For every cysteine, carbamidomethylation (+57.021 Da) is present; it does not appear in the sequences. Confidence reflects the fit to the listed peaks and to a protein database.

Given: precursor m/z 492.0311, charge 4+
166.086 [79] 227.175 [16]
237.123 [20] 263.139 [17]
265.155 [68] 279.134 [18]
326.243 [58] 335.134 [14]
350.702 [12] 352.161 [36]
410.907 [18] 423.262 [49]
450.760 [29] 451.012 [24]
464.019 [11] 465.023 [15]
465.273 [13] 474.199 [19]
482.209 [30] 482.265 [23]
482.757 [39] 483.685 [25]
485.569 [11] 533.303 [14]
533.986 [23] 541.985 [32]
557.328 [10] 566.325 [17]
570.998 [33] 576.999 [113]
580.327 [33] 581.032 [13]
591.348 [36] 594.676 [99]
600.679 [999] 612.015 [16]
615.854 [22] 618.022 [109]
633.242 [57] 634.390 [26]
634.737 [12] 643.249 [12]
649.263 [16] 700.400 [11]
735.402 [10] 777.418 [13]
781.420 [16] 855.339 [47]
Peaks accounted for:
166.086: y1 +F
237.123: y2 +A
735.402: y7
541.985: y14+++
580.327: y15+++ +D
618.022: y16+++ +L
566.325: b9++
615.854: b10++ +V
410.907: b10+++
533.986: b14+++
576.999: b15+++ +E
600.679: b16+++ +A
465.273: y9-H2O++
227.175: int. LI
326.243: int. LIV
First choice: (+42.01)-ALDNRHRLIVGKLAEAF (confidence 99%)
Modifications: acetylation on the N-terminus | Elemental formula: C88H145N27O24 | Theoretical neutral mass: 1964.0956 Da | Error: -0.1 ppm | Backbone bonds with an ion: 8 of 16 | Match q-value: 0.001 | Measured neutral mass: 1964.095 Da | Order taken from the database: N4-I9, G11-A14

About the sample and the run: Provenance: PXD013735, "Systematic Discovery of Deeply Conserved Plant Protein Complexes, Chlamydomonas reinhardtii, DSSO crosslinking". This sample is of Chlamydomonas reinhardtii origin. Recorded for this sample: run type: fraction series; strain: UTEX 90; material: whole-cell native extract; treatment: DSSO crosslinking (0.5 mM, 1 hour); extract: size exclusion chromatography fraction of native extract; fraction: SEC fraction 6. Proteolysis was carried out with chymotrypsin. The fragmentation method was CID, and the measurements were made on Orbitrap Fusion Lumos.